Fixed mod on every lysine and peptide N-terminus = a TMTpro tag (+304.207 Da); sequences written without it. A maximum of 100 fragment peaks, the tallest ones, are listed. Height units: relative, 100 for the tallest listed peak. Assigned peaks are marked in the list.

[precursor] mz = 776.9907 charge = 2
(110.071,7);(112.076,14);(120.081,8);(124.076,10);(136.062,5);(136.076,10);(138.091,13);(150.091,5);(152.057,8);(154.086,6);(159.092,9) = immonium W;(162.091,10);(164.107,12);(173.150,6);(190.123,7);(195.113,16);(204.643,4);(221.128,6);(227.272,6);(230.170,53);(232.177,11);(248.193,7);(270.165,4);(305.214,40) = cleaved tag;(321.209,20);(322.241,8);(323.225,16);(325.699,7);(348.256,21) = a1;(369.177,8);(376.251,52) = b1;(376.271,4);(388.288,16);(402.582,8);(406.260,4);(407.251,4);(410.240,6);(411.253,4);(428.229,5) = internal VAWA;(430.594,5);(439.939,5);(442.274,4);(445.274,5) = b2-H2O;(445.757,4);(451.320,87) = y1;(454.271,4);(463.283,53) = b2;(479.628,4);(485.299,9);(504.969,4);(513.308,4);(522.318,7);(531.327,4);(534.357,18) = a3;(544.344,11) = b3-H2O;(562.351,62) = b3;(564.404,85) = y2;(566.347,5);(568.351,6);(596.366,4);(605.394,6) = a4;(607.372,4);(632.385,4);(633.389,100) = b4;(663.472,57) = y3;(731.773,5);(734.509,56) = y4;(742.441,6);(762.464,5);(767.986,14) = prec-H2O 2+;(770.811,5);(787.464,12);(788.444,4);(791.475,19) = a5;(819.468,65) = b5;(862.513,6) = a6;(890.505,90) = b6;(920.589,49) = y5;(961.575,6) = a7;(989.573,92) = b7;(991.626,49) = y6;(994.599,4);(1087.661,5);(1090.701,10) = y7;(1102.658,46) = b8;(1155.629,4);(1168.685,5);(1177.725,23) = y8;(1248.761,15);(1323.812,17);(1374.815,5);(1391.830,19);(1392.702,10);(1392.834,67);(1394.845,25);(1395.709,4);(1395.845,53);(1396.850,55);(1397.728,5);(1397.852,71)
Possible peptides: {"ASVAWAVLK": "99%"}
Modifications: only the fixed ones | Molecular formula: C61[13C]14H123N13[15N]4O17 | Calculated mass: 1551.9634 Da

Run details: This one is from Homo sapiens. Experimental condition: strain: SK-MEL-28; material: melanoma cells. The enzyme used for digestion was trypsin. Note that the data were acquired on Orbitrap Exploris 480 with HCD fragmentation.